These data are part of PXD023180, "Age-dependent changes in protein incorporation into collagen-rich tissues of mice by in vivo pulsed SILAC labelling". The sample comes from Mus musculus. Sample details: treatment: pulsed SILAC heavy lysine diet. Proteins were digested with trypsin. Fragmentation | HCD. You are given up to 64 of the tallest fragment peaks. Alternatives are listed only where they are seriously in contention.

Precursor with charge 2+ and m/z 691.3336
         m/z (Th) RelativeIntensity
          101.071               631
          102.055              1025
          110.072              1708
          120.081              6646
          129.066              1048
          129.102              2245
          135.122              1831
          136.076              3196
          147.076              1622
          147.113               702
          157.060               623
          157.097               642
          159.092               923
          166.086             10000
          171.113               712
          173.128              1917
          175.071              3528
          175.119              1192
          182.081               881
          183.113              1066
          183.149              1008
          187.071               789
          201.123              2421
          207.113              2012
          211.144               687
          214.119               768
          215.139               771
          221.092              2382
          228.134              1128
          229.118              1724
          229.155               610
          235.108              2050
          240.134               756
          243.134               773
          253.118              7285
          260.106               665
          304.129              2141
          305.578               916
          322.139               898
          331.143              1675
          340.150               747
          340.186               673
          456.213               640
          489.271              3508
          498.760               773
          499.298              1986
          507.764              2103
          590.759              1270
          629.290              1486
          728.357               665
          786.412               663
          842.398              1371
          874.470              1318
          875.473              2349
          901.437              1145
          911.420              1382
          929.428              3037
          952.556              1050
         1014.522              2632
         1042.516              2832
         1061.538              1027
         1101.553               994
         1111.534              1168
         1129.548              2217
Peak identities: 102.055 is imm(E); 120.081 is imm(F); 147.076 is int. SS-CO; 157.060 is int. SS-H2O; 166.086 is y1; 175.071 is int. SS; 201.123 is a2; 214.119 is int. VN; 229.118 is b2; 235.108 is y2-H2O; 253.118 is y2; 322.139 is y3-H2O; 340.150 is y3; 456.213 is b8-H2O^2; 629.290 is b5; 728.357 is b6; 842.398 is b7; 901.437 is a8; 911.420 is b8-H2O; 929.428 is b8; 1014.522 is a9; 1042.516 is b9; 1101.553 is a10; 1111.534 is b10-H2O; 1129.548 is b10
Sequence: LDDERVNSLSSF, 99%
Calculated mass: 1380.6521 Da
Error: +0.4 ppm
Matched intensity: 53%
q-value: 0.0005
Protein: Collagen alpha-2(VI) chain (Col6a2, Q02788)
Location: 691-702
Taxon: Mus musculus